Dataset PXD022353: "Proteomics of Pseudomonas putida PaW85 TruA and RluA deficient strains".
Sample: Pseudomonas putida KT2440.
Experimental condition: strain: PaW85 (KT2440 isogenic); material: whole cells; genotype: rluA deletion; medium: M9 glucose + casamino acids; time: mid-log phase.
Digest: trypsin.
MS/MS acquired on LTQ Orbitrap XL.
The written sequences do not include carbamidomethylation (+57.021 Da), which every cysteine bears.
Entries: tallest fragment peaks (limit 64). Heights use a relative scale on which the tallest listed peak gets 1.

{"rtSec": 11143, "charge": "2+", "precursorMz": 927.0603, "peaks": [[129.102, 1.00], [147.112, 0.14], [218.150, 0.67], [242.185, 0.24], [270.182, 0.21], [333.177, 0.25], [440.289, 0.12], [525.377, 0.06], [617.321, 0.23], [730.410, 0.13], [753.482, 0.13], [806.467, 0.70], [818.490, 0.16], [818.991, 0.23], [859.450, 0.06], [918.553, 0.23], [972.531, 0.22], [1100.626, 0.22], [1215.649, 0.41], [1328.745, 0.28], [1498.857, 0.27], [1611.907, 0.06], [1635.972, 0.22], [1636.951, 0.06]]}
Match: IKLGLLDKLELGNLDAK (99%)
Modifications: none
Formula: C84H149N21O25
Error: +1.5 ppm
Matched intensity: 94%
Backbone bonds with an ion: 12 of 16
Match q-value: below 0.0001
Protein's organism: Pseudomonas putida
Order taken from the database: I1-K2, G4-L5, G12-L14
Annotated peaks:
y1-H2O: 129.10
y1: 147.11
y2: 218.15
b2: 242.19
y3: 333.18
b5: 525.38
y6: 617.32
y7: 730.41
b7: 753.48
y15²⁺: 806.47
b15²⁺: 818.49
b15²⁺ M+1: 818.99
y8: 859.45
precursor-NH3²⁺: 918.55
y9: 972.53
y10: 1100.63
y11: 1215.65
y12: 1328.75
y14: 1498.86
y15: 1611.91
b15: 1635.97